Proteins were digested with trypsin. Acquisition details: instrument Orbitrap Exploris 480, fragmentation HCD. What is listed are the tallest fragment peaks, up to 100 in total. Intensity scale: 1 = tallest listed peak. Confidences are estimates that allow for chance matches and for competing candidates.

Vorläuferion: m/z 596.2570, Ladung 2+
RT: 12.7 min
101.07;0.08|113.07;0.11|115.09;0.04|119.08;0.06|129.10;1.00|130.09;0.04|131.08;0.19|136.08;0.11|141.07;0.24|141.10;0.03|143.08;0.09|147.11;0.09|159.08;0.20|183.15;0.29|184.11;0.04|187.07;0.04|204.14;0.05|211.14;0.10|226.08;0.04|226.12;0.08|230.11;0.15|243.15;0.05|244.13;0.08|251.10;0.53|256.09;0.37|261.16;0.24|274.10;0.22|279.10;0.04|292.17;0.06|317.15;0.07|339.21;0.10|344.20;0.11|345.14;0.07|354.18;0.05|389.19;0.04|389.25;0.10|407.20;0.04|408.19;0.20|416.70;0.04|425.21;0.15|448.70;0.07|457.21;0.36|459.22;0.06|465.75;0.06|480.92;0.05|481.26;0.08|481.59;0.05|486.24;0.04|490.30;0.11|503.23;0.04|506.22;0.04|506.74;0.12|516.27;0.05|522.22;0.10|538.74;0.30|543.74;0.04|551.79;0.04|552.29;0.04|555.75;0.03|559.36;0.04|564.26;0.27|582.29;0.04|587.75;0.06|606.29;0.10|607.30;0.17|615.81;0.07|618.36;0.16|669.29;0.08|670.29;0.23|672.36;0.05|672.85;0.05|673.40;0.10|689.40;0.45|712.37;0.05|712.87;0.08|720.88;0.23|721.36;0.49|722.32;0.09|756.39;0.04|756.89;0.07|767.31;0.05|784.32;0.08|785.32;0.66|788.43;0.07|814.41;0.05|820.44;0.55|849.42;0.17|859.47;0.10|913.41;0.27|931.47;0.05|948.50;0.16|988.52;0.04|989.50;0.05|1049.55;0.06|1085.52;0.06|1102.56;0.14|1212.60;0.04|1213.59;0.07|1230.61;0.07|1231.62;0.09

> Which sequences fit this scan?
{"DYKDFDM(+15.99)GGK": 0.99}

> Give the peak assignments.
129.10 = y1-H2O | 130.09 = y1-NH3 | 136.08 = Imm-Y | 147.11 = y1 | 204.14 = y2 | 243.15 = y3-H2O | 244.13 = y3-NH3 | 251.10 = a2 | 261.16 = y3 | 279.10 = b2 | 344.20 = y4-CH4SO | 407.20 = b3 | 408.19 = y4 | 425.21 = y8-CH4SO++ | 448.70 = y8-NH3++ | 457.21 = y8++ | 459.22 = y5-CH4SO | 506.22 = int. KDFD | 506.74 = y9-CH4SO++ | 522.22 = b4 | 538.74 = y9++ | 564.26 = prec-CH4SO++ | 587.75 = prec-NH3++ | 606.29 = y6-CH4SO | 669.29 = b5 | 670.29 = y6 | 767.31 = y7-H2O | 784.32 = b6 | 785.32 = y7 | 849.42 = y8-CH4SO | 913.41 = y8
Further peaks fit a co-eluting peptide: GTDAPIQNEADNGLKNK, 3+, precursor 595.63. Ions: 159.08 = b2 | 274.10 = b3 | 345.14 = b4 | 389.25 = y3 | 559.36 = y5 | 673.40 = y6 | 788.43 = y7 | 859.47 = y8 | 988.52 = y9 | 1102.56 = y10 | 1230.61 = y11